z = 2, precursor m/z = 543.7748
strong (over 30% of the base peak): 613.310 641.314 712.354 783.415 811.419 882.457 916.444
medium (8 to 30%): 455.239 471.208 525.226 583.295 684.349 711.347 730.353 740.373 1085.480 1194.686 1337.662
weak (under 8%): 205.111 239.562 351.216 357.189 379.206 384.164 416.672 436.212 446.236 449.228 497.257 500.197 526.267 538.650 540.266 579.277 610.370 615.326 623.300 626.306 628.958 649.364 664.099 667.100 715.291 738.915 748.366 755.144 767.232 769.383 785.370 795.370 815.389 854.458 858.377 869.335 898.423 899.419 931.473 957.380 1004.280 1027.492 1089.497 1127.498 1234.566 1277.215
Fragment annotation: {"446.236": "y4", "583.295": "y5 +H", "916.444": "y7 +WF", "357.189": "b3 +AVW", "641.314": "b5 +FH", "712.354": "b6 +A", "811.419": "b7 +V", "882.457": "b8 +A", "623.300": "b5-H2O", "684.349": "a6", "783.415": "a7", "854.458": "a8", "379.206": "int HAVA", "455.239": "int FHAV", "471.208": "int WFH"}
Match: AVWFHAVAW
Estimated probability: 99%
Modified residues: none | Monoisotopic mass: 1085.5447 Da | Explained intensity: 60% | Bond coverage: 7 of 8 | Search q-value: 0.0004 | From protein: Frizzled-6 (FZD6, O60353) | Order not shown by the fragments: A1-V2

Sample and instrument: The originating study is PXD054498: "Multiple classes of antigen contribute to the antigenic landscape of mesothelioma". The sample was taken from Homo sapiens. Conditions of this sample: material: pleural effusion cells; clinical group: epithelioid malignant pleural mesothelioma; extract: HLA class I peptides (W6/32 immunoprecipitation). Keep in mind that nobody digested this sample with a protease before measuring it. Which instrument? Bruker Daltonics timsTOF series.